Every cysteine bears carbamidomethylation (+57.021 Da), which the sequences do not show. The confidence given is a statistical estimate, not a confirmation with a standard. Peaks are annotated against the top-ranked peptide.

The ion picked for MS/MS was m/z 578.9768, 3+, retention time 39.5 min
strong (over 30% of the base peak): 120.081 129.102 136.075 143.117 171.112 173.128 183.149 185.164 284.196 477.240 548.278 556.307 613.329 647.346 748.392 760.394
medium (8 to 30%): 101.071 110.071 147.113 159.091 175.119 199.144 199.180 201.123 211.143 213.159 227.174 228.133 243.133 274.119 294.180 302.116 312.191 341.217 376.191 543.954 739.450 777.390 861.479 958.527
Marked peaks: y1 (175.119), y3 (376.191), y4 (477.240), y5 (548.278), y6 (647.346), y7 (748.392), y8 (861.479), y9 (958.527), b2 (213.159), b3 (341.217), b6 (777.390), a2 (185.164), int(VA-CO) (143.117), int(VA) (171.112), int(TV-CO) (173.128), int(PI-CO) (183.149), int(TV) (201.123), int(PI) (211.143), int(VQ) (228.133), int(SW) (274.119), int(PIT-H2O) (294.180), int(PIT) (312.191), immonium Q (101.071), immonium Y (136.075), immonium W (159.091)
Shortlist: {"LVQSWYPITVATNSR": 0.99}
Elemental formula: C79H123N21O23
Theoretical neutral mass: 1733.9101 Da
Intensity explained: 67%
From protein: Nicotinamide phosphoribosyltransferase (NAMPT, P43490)

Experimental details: The analysed material came from Homo sapiens. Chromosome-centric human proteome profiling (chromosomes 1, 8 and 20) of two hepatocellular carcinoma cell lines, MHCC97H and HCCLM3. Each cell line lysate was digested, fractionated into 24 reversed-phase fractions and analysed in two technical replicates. Conditions of this sample: run type: fraction series; strain: MHCC97H; material: cells; health: hepatocellular carcinoma; method: Q Exactive, data-dependent LC-MS/MS. Frag. method: HCD.